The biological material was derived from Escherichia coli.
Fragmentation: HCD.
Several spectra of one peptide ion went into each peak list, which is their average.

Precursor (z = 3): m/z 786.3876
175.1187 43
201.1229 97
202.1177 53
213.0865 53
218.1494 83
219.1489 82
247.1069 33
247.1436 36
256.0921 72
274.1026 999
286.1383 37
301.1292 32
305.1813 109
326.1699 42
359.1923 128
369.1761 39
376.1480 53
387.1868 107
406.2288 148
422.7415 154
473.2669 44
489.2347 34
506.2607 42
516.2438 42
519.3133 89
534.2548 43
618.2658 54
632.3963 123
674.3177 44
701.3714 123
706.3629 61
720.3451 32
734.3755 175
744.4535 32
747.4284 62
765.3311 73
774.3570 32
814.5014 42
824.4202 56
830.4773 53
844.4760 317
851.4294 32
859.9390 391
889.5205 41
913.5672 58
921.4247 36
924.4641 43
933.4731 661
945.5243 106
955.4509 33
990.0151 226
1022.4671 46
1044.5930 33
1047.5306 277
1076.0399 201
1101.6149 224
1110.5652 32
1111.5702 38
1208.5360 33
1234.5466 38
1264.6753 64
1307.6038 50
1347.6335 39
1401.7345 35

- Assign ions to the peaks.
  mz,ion
218.1494,y2 +AK
305.1813,y3 +S
406.2288,y4 +T
519.3133,y5 +L
632.3963,y6 +I
747.4284,y7 +D
844.4760,y8 +P
422.7415,y8 2+
945.5243,y9 +T
473.2669,y9 2+
1044.5930,y10 +V
1101.6149,y11 +G
1264.6753,y12 +Y
1401.7345,y13 +H
701.3714,y13 2+
274.1026,b3 +TGD
387.1868,b4 +L
534.2548,b5 +F
201.1229,y2-NH3
256.0921,b3-H2O
369.1761,b4-H2O
516.2438,b5-H2O
359.1923,a4
506.2607,a5
213.0865,int. PD
286.1383,int. GDL
301.1292,int. HY
326.1699,int. PDI

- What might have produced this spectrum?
  1. TGDLFAYM(cam)HYGVTPDILTSAK [highly likely, 95%]

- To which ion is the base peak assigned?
  The ion observed at m/z 274.1026 is b3. It represents the first 3 residues (TGD), charge 1+.

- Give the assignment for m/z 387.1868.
  m/z 387.1868 is due to b4, that is, the first 4 residues (TGDL), charge 1+.

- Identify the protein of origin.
  Acetylornithine/succinyldiaminopimelate aminotransferase (argD, P18335), residues 235 to 255.

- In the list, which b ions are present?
  b3, b4 and b5.